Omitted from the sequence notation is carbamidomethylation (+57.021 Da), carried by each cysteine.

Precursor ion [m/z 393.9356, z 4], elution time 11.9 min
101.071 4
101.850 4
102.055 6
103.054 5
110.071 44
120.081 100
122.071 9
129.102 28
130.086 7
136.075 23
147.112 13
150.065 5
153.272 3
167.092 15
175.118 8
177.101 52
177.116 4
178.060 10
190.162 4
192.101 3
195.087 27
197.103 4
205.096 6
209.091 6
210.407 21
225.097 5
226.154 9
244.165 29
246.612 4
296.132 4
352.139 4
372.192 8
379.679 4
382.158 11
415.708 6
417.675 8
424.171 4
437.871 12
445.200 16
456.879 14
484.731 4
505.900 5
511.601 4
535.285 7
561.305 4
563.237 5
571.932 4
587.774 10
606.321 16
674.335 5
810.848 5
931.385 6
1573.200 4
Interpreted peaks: 147.112 = y1 +K | 244.165 = y2 +P | 535.285 = y4 +YQ | 606.321 = y5 +A | 372.192 = y6^2 +H | 415.708 = y7^2 +S | 587.774 = y11^2 | 437.871 = y12^3 +H | 456.879 = y13^3 +G | 505.900 = y14^3 +F | 379.679 = y14^4 | 205.096 = b2 +GF | 129.102 = y1-H2O | 130.086 = y1-NH3 | 226.154 = y2-H2O | 177.101 = a2 | 167.092 = int GH-CO | 195.087 = int GH | 197.103 = int SH-CO | 225.097 = int SH | 296.132 = int SHA | 101.071 = immonium Q | 102.055 = immonium E | 110.071 = immonium H | 120.081 = immonium F | 136.075 = immonium Y
Potential peptides:
  GFGHGGTESHAYQPK (0.99)
Molecular formula: C69H97N21O22; Precursor mass error: +1.0 ppm

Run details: The origin of the sample is Actinia fragacea. Experimental condition: extract: SDT buffer protein extract, trypsin digest. Enzymatic digestion was performed using trypsin. Spectra were acquired on Q Exactive HF.